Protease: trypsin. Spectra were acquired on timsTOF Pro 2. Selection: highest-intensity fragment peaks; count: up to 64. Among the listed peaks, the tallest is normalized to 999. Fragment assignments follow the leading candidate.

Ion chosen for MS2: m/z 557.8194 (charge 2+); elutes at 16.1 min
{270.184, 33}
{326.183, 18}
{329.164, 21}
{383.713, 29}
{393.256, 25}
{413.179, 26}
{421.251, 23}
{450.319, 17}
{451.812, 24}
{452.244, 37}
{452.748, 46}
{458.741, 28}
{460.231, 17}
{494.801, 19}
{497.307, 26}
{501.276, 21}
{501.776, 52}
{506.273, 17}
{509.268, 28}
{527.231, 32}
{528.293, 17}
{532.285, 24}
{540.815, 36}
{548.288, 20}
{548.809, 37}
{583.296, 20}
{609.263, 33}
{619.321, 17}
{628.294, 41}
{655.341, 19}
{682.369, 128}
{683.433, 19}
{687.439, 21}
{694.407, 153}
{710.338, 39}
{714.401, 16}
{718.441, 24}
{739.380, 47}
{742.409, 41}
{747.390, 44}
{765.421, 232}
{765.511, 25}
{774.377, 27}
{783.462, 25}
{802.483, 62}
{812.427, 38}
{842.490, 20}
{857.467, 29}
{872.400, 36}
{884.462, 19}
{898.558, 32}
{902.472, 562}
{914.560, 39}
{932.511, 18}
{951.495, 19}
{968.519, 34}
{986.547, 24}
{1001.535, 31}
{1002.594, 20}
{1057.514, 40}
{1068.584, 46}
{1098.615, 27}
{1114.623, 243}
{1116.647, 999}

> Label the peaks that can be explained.
765.421	y7
902.472	y8 +H
1001.535	y9 +V
501.276	y9^2+
421.251	b4
682.369	b6 +NF
739.380	b7 +G
968.519	b9 +TK
884.462	y8-H2O
951.495	b9-NH3
393.256	a4
548.809	prec-H2O^2+
1114.623	prec

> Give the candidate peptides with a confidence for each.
{"LVHANFGTKK": 0.99}

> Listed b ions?
b4, b6, b7 and b9.